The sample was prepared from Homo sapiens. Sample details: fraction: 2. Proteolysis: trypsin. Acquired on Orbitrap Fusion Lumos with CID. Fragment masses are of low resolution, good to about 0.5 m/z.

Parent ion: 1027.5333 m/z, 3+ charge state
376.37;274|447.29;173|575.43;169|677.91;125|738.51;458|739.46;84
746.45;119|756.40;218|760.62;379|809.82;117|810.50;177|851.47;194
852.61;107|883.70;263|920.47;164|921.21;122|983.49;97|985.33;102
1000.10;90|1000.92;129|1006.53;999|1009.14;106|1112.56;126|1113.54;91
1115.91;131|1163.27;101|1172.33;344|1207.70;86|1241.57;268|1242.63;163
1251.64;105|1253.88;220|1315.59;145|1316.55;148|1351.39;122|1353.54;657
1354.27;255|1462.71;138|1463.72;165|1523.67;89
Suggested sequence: NPNAM(ox)LVNLEEPLASTYQDILYQAK(tmt) 0.90
Precursor error: +1.4 ppm
Source protein: Ras GTPase-activating-like protein IQGAP1 (IQGAP1, P46940)
Ions assigned: [(376.37, "y1"), (447.29, "y2"), (575.43, "y3"), (738.51, "y4"), (851.47, "y5"), (1207.70, "y8"), (920.47, "y14^2+"), (985.33, "y15^2+"), (756.40, "b7"), (983.49, "b9"), (1112.56, "b10"), (1241.57, "b11"), (1115.91, "b20^2+"), (1172.33, "b21^2+"), (1253.88, "b22^2+"), (1353.54, "b24^2+"), (1163.27, "y18^2+ or b21-H2O^2+"), (739.46, "y4 13C"), (852.61, "y5 13C"), (1113.54, "b10 13C"), (1242.63, "b11 13C")]